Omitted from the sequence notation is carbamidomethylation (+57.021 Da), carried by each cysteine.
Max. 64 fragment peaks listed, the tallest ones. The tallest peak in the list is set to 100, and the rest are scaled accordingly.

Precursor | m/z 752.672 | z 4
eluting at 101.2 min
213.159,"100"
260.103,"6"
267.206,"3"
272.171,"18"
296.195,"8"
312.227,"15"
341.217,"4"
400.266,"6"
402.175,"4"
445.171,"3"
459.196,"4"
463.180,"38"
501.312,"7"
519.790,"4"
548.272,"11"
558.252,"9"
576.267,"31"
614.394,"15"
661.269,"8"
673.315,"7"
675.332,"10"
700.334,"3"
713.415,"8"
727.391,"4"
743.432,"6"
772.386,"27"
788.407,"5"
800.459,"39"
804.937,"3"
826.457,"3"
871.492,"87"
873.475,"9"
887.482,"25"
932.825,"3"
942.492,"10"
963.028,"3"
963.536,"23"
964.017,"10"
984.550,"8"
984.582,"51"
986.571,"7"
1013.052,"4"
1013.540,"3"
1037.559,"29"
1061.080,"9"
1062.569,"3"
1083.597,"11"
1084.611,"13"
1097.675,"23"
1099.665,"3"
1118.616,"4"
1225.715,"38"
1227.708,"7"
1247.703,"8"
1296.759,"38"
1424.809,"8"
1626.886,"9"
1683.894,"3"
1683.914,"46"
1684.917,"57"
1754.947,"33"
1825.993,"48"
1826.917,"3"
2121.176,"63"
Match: VLVPSYDLPVVAAGW(+15.99)QAQLIAGELTKPR (very likely)
Modified residues: oxidation on W15 | Share of listed intensity explained: 78% | Cleavages seen: 21 of 27 | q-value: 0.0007 | Source protein: Pyrroloquinoline quinone-dependent pyranose dehydrogenase beta-propeller domain-containing protein (SMACR_09305, A0A8S8ZWW0) | Taxon: Sordaria macrospora
Peak assignments:
  213.159 b2
  260.103 int GW(+15.99)
  272.171 y2
  296.195 int PVV
  312.227 b3
  341.217 int VVAA
  400.266 y3
  402.175 int W(+15.99)QA
  459.196 int AGW(+15.99)Q
  463.180 int PSYD
  501.312 y4
  576.267 int PSYDL
  614.394 y5
  673.315 int PSYDLP
  743.432 y6
  800.459 y7
  804.937 y14-H2O++
  871.492 y8
  887.482 b8
  963.028 y18++
  984.550 b9
  984.582 y9
  1061.080 y20++
  1083.597 b10
  1097.675 y10
  1225.715 y11
  1296.759 y12
  1424.809 y13
  1626.886 y14
  1683.914 y15
  1684.917 y15 isotope
  1754.947 y16
  1825.993 y17
  2121.176 y20

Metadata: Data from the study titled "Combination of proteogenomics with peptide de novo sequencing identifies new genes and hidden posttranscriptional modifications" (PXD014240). The material is from Sordaria macrospora. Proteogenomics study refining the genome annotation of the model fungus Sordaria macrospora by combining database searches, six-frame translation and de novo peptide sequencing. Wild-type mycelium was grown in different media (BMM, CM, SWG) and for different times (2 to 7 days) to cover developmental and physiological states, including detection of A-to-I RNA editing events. Conditions of this sample: strain: R19027 (wild type); genotype: wild type; genome: PRJNA391581; material: mycelium; time: 7 days; medium: BMM liquid medium; method: trypsin digestion, pH 8. Enzyme: trypsin.